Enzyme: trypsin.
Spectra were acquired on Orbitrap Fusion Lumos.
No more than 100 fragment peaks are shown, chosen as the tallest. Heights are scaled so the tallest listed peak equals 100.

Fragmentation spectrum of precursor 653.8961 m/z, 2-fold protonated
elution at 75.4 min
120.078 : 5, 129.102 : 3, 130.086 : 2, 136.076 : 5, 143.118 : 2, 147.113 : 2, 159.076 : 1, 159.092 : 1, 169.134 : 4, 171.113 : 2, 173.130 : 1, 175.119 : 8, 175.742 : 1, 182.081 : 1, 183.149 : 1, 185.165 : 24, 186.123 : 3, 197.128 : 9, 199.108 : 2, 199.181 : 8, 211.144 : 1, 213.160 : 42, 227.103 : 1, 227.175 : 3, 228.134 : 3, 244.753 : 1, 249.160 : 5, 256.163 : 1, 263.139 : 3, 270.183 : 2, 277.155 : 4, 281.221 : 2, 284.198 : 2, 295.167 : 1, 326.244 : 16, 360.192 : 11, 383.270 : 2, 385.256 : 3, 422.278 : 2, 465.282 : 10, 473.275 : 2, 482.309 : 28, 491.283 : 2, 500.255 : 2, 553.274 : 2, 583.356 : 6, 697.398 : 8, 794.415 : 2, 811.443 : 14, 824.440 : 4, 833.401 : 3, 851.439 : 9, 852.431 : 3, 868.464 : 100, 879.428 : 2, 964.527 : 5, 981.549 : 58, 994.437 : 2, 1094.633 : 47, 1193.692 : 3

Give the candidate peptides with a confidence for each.
LVIIGNNTPPLR
Estimated confidence: 99%

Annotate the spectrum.
868.46 = y(8) | 981.55 = y(9) | 1094.63 = y(10) | 213.16 = b(2) | 482.31 = y(4) | 185.17 = a(2) | 326.24 = b(3) | 811.44 = y(7) | 465.28 = y(4)-NH3 | 851.44 = y(8)-NH3 | 199.18 = internal II-CO | 697.40 = y(6) | 175.12 = y(1) | 583.36 = y(5) | 964.53 = y(9)-NH3 | 385.26 = y(3) | 227.18 = internal II | 1193.69 = y(11) | 794.42 = y(7)-NH3 | 143.12 = internal IG-CO | 284.20 = internal IIG | 491.28 = y(9)^2 | 171.11 = internal IG | 199.11 = internal TP | 211.14 = internal PL | 183.15 = internal PL-CO

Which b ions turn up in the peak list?
b2 and b3.

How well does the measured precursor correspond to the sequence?
Theoretical m/z 653.8957; mass error +0.6 ppm.

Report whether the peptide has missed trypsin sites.
The peptide contains none.